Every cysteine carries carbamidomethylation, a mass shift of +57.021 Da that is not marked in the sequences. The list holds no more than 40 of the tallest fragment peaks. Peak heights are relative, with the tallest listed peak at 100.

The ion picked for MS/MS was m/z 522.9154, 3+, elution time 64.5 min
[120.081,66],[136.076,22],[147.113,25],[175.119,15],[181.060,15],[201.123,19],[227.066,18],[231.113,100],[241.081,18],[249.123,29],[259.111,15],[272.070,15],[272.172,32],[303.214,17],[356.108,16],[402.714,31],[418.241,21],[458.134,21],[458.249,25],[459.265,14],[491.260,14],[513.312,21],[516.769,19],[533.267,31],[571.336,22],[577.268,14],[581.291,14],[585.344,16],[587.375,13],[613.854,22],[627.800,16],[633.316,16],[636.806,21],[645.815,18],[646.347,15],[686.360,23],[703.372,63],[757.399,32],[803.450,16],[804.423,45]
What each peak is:
m/z 147.113: y1 +K
m/z 303.214: y2 +R
m/z 418.241: y3 +D
m/z 533.267: y4 +D
m/z 646.347: y5 +I
m/z 703.372: y6 +G
m/z 804.423: y7 +T
m/z 402.714: y7^2
m/z 516.769: y9^2 +DL
m/z 581.291: y10^2 +E
m/z 645.815: y11^2 +E
m/z 636.806: y11-H2O^2
m/z 259.111: b2-H2O
m/z 249.123: a2
m/z 120.081: imm F
Rank 1: EFEEDLTGIDDRK [99%]
Chemical formula: C66H103N17O27; Error: +2.2 ppm; Explained intensity: 44%; Backbone bonds with an ion: 10 of 12; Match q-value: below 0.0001; From protein: Retinol-binding protein 1 (Rbp1, Q00915); Organism: Mus musculus; Residues whose order the peaks leave open: E1-F2, D5-L6

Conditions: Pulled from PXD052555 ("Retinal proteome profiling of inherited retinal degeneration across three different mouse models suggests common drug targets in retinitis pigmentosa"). The sample is from Mus musculus. Sample details: material: retina; genotype: Pde6b rd10 homozygous; health: retinitis pigmentosa model; time: postnatal day 38; setting: dark rearing to postnatal day 28, then cyclic light rearing for 9 days; sex: male. Digestion was done with trypsin. The measurements used Q Exactive as the mass spectrometer and HCD for fragmentation.